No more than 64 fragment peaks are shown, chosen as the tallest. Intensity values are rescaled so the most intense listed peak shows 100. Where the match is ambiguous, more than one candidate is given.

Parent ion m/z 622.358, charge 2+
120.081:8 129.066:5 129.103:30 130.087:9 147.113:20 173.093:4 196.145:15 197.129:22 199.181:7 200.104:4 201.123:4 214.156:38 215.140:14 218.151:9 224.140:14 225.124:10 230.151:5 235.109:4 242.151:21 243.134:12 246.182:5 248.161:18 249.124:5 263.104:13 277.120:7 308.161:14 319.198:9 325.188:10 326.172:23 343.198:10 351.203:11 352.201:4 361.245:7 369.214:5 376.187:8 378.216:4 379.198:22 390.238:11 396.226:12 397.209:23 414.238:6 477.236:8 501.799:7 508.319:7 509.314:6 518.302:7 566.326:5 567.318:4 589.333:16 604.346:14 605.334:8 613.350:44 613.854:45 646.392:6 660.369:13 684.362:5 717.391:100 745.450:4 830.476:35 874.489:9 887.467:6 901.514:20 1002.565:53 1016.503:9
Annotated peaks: 717.391 y8, 1002.565 y11, 613.854 precursor-18(2+) isotope, 613.350 precursor-18(2+), 214.156 a2, 830.476 y9, 129.103 y1-18, 326.172 b3-17, 397.209 b4-17, 197.129 internal LT-18, 242.151 b2, 901.514 y10, 147.113 y1, 589.333 y6, 224.140 b2-18, 215.140 internal LT, 660.369 y7, 396.226 b4-18, 390.238 y4, 225.124 b2-17, 325.188 b3-18, 343.198 b3, 319.198 y3, 130.087 y1-17, 218.151 y2, 414.238 b4, 509.314 b5-18, 566.326 b6-18, 129.066 internal GA, 201.123 y2-17, 173.093 internal TA, 200.104 internal AQ, 567.318 b6-17
Peptide call: QLTALGAAQATAK (high, 99%)
Calculated monoisotopic mass: 1242.6932 Da
Matched intensity: 71%
Cleavages seen: 10 of 12
Source protein: Prefoldin subunit 5 (PFDN5, Q99471)
Protein positions: 141-153
Taxon: Homo sapiens
Order not fixed by the main ion series: Q1-L2, A8-Q9

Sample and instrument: In terms of species, the sample is from Homo sapiens. Precursors were fragmented using HCD.